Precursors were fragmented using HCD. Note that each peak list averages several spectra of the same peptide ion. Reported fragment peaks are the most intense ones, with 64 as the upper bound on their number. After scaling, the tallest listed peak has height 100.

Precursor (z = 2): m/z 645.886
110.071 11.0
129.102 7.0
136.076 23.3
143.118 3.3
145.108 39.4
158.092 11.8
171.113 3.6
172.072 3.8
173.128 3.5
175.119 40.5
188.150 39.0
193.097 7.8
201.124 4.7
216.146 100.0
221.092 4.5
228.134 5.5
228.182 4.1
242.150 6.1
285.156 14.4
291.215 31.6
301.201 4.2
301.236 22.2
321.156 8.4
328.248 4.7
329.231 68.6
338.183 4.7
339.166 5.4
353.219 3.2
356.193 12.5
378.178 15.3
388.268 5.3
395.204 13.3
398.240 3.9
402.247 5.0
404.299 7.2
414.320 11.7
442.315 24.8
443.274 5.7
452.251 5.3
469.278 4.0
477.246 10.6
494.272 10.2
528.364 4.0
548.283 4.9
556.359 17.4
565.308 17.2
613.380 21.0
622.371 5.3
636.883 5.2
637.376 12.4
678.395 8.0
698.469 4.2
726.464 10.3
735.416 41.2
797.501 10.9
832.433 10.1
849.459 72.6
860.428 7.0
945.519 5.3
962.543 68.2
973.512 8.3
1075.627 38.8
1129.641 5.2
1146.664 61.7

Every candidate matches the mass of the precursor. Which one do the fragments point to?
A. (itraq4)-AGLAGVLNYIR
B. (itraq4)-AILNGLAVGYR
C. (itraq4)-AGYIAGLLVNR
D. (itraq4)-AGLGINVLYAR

Option B.

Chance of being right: 0.99
Annotated peaks: Imm-Y (136.076) | int GL-CO (143.118) | cleaved tag (145.108) | y1-NH3 (158.092) | int GL (171.113) | int NG (172.072) | y1 (175.119) | a1 (188.150) | int GY-CO (193.097) | b1 (216.146) | int GY (221.092) | int LN (228.134) | int GLA (242.150) | int LNG (285.156) | a2 (301.236) | y2-NH3 (321.156) | b2 (329.231) | y2 (338.183) | int NGLA (356.193) | y3-NH3 (378.178) | y3 (395.204) | int ILNG (398.240) | a3 (414.320) | b3 (442.315) | y4-NH3 (477.246) | y4 (494.272) | a4 (528.364) | y5-NH3 (548.283) | b4 (556.359) | y5 (565.308) | b5 (613.380) | precursor-H2O++ (636.883) | precursor-NH3++ (637.376) | y6 (678.395) | a6 (698.469) | b6 (726.464) | y7 (735.416) | b7 (797.501) | y8-NH3 (832.433) | y8 (849.459) | y9-NH3 (945.519) | y9 (962.543) | y10 (1075.627)